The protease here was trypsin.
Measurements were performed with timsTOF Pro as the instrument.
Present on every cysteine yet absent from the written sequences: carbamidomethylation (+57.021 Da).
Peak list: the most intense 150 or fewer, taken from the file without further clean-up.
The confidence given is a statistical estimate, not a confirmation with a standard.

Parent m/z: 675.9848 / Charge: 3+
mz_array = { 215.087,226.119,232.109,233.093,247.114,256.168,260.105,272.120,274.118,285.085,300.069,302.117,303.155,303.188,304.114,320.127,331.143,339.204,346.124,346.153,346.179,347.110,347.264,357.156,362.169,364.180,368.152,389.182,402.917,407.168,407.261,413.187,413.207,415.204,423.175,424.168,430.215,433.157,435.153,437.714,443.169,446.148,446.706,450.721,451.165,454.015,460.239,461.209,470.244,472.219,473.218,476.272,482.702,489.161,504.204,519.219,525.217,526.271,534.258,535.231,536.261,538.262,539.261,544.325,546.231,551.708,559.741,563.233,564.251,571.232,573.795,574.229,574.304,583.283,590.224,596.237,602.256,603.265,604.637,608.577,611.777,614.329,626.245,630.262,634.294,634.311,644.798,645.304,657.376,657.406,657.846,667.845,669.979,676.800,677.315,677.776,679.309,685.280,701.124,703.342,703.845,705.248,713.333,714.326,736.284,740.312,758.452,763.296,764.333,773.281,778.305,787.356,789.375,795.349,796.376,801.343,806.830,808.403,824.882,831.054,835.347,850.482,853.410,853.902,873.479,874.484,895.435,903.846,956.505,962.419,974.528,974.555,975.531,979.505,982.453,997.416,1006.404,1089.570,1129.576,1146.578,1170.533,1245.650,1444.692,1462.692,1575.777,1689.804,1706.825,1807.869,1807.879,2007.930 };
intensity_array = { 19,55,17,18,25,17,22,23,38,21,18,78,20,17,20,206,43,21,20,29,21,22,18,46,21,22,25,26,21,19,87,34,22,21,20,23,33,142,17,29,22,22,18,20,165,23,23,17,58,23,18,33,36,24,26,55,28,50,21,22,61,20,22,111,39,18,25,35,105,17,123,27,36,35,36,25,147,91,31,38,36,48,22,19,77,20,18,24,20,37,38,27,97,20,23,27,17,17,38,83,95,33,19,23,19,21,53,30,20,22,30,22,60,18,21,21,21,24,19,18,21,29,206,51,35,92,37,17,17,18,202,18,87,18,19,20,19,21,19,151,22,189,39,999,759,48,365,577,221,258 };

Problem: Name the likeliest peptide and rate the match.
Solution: SMTMIGCVGDTDTIHLFK, almost certain

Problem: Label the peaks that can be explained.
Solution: 215.087 = internal MT-18 | 232.109 = internal CV-28 | 233.093 = internal MT | 260.105 = internal CV | 302.117 = b3-18 | 320.127 = b3 | 331.143 = internal IGC | 346.179 = internal TMI | 407.261 = y3 | 423.175 = a4 | 433.157 = b4-18 | 451.165 = b4 | 544.325 = y4 | 546.231 = b5-18 | 564.251 = b5 | 573.795 = y10^2 | 614.329 = y11-18^2 | 657.406 = y5 | 669.979 = parent-18^3 | 703.342 = y12^2 | 703.845 = y12^2+i | 758.452 = y6 | 763.296 = b7-18 | 801.343 = b15-18^2 | 873.479 = y7 | 895.435 = y16-18^2 | 956.505 = y8-18 | 974.528 = y8 | 975.531 = y8+i | 1089.570 = y9 | 1146.578 = y10 | 1245.650 = y11 | 1444.692 = y13-18 | 1462.692 = y13 | 1575.777 = y14 | 1689.804 = y15-17 | 1706.825 = y15 | 1807.869 = y16

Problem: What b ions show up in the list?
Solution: b3, b4 and b5.